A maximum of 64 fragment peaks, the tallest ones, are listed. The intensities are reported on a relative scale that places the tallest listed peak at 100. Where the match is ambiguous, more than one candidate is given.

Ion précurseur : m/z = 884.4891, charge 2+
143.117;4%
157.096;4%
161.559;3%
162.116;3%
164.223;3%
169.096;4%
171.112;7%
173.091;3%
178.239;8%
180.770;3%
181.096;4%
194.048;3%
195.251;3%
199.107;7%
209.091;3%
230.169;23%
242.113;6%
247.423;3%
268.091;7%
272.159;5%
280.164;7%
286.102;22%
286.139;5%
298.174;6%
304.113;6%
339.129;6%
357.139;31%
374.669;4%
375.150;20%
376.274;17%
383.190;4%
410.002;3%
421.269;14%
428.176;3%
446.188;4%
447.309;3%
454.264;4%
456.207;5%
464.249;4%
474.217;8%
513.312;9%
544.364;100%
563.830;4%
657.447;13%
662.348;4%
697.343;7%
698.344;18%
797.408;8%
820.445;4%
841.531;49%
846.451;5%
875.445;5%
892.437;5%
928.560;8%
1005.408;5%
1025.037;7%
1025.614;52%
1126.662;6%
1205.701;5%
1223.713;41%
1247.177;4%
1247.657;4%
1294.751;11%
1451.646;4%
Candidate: DSTAVAPTPSPSLPAK(+229.16) 0.99
Calculated monoisotopic mass: 1766.9617 Da
Error: +1.1 ppm
Explained intensity: 74%
Bonds covered: 12 of 15
Protein: EGF-like domain-containing protein (LRP2, A0ABI8A380)
Protein positions: 4605-4620
Measured neutral mass: 1766.964 Da
Order not shown by the fragments: D1-T3, P11-S12
Peak assignments:
y3: 544.364
y8: 1025.614
y6: 841.531
y10: 1223.713
b4-H2O: 357.139
tag ion: 230.169
b3-H2O: 286.102
b4: 375.150
y1: 376.274
y4: 657.447
y11: 1294.751
y8^2: 513.312
b5: 474.217
y7: 928.560
int(AV): 171.112
int(PSL-H2O): 280.164
int(PT): 199.107
b3: 304.113
int(PSL): 298.174
y9: 1126.662
int(TPS): 286.139
b5-H2O: 456.207
int(TAV): 272.159
y10-H2O: 1205.701
int(PTPS): 383.190
y9^2: 563.830
int(AV-CO): 143.117
int(AP): 169.096
int(PT-H2O): 181.096
y2: 447.309
int(TA): 173.091

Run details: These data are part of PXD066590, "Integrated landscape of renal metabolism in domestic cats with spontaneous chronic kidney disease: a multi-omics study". Organism: Felis catus. Sample conditions: material: kidney cortex. Digestion enzyme: trypsin. Instrument | Orbitrap Fusion Lumos.